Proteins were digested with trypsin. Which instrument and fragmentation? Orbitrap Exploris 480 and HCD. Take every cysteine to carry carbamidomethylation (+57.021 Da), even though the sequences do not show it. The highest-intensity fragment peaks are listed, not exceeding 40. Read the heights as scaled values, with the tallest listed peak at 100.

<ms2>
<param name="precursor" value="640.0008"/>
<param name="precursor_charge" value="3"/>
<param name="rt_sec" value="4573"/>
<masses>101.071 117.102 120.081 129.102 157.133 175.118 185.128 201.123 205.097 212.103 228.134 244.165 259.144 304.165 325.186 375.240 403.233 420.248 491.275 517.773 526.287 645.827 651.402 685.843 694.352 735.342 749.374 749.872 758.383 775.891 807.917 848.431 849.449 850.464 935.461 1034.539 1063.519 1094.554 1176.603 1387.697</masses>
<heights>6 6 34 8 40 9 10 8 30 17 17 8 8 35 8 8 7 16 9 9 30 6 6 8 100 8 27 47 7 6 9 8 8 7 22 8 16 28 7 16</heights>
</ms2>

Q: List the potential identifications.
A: FGVVQPNIQSLEDKMGR (99%)

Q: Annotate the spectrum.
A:
  175.12 y1
  491.28 y4
  735.34 y6
  848.43 y7
  935.46 y8
  1063.52 y9
  1176.60 y10
  645.83 y11^2+
  1387.70 y12
  694.35 y12^2+
  758.38 y13^2+
  807.92 y14^2+
  205.10 b2
  304.17 b3
  403.23 b4
  685.84 y12-NH3^2+
  749.37 y13-H2O^2+
  749.87 y13-NH3^2+
  375.24 a4
  201.12 internal-SL
  212.10 internal-PN
  228.13 internal-VQ
  325.19 internal-VQP
  101.07 Q immonium
  120.08 F immonium

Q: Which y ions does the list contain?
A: y1, y4, y6, y7, y8, y9, y10, y11, y12, y13 and y14.

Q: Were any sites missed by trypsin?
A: The number of missed sites is 1: after K14.

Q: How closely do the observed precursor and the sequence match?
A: Compared with the calculated m/z (639.9999), the error amounts to +1.4 ppm.